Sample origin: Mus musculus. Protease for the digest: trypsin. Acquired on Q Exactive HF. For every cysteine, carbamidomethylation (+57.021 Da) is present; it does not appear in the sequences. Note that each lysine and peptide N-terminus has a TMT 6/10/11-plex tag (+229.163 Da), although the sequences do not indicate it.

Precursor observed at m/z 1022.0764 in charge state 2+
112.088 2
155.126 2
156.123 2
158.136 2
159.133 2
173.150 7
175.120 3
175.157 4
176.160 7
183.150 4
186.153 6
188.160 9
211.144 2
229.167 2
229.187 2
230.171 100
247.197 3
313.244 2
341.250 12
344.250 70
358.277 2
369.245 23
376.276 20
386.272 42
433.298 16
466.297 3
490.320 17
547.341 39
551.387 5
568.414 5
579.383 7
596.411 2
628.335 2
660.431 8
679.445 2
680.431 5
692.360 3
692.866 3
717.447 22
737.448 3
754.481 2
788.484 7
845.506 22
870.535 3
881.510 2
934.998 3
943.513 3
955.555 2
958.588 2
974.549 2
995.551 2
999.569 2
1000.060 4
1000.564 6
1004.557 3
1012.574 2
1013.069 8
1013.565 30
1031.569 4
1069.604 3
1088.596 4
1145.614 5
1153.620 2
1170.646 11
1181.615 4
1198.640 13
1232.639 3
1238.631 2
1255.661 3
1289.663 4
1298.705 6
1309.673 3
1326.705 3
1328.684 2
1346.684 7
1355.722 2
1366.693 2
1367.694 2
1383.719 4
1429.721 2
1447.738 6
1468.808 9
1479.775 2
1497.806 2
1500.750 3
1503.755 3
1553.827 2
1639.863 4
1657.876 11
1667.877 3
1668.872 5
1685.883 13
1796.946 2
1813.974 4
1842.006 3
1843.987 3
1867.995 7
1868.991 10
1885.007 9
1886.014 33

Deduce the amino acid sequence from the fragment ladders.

Precursor neutral mass is 2042.138 Da (m/z 1022.0764, charge state 2+).

Reading the y ions from the C-terminus, with water plus a proton (19.018) as the start:
y1 376.276: +357.258 = K(+229.16)
y2 433.298: +57.022 = G
y3 490.320: +57.022 = G
y4 547.341: +57.021 = G
y5 660.431: +113.090 = L/I
y6 717.447: +57.016 = G
y7 788.484: +71.037 = A
y8 845.506: +57.022 = G
y9 974.549: +129.043 = E
y10 1031.569: +57.020 = G
y11 1088.596: +57.027 = G
y12 1145.614: +57.018 = G
y13 1232.639: +87.025 = S
y14 1289.663: +57.024 = G
y15 1346.684: +57.021 = G
y16 1447.738: +101.054 = T
y18 1657.876: +210.138 = a gap that could be L/I + P
Subtract the last y ion from the whole peptide (MH+): 385.27 = R with the terminal +229.16

Take a proton (1.007) as the start and read the b series from the N-terminus:
b1 386.272: +385.265 = R with the terminal +229.16
b3 596.411: +210.139 = a gap that could be L/I + P
b5 754.481: +158.070 = a gap that could be A + S, or G + T
b 955.555: +201.074 = a gap that could be N + S
b 1012.574: +57.019 = G
b 1069.604: +57.030 = G
b 1198.640: +129.036 = E
b 1255.661: +57.021 = G
b 1326.705: +71.044 = A
b 1383.719: +57.014 = G
b 1553.827: +170.108 = a gap that could be A + V, or G + L/I
b 1667.877: +114.050 = a mass that would fit N, or G + G
Going from the last b ion to the whole peptide (MH+ minus water): 357.26 = K(+229.16)

Partial sequence: R[210.139]TGGSGGGEGAGLGGGK. L is written for L/I.

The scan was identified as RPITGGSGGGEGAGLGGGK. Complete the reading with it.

PI accounts for the 210.139 gap (calc. 210.137).
The peptide's calculated mass is 2042.127 Da.

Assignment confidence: confident
Marked peaks: 112.088 is immonium R-NH3; 183.150 is int(PI-CO); 211.144 is int(PI); 230.171 is tag ion; 358.277 is a(1); 376.276 is y(1); 386.272 is b(1); 433.298 is y(2); 466.297 is b(2)-NH3; 490.320 is y(3); 547.341 is y(4); 568.414 is a(3); 579.383 is b(3)-NH3; 596.411 is b(3); 628.335 is b(12)++; 660.431 is y(5); 679.445 is b(4)-H2O; 680.431 is b(4)-NH3; 692.360 is b(14)++; 692.866 is b(14)++ 13C; 717.447 is y(6); 737.448 is b(5)-NH3; 754.481 is b(5); 788.484 is y(7); 845.506 is y(8); 881.510 is b(7)-NH3; 955.555 is b(8); 974.549 is y(9); 995.551 is b(9)-NH3; 1012.574 is b(9); 1013.069 is parent-H2O++; 1013.565 is parent-NH3++; 1031.569 is y(10); 1069.604 is b(10); 1088.596 is y(11); 1145.614 is y(12); 1170.646 is a(11); 1181.615 is b(11)-NH3; 1198.640 is b(11); 1232.639 is y(13); 1238.631 is b(12)-NH3; 1255.661 is b(12); 1289.663 is y(14); 1298.705 is a(13); 1309.673 is b(13)-NH3; 1326.705 is b(13); 1328.684 is y(15)-H2O; 1346.684 is y(15); 1355.722 is a(14); 1366.693 is b(14)-NH3; 1367.694 is b(14)-NH3 13C; 1383.719 is b(14); 1429.721 is y(16)-H2O; 1447.738 is y(16); 1479.775 is b(15)-NH3; 1553.827 is b(16); 1639.863 is y(18)-H2O; 1657.876 is y(18); 1667.877 is b(18); 1668.872 is b(18) 13C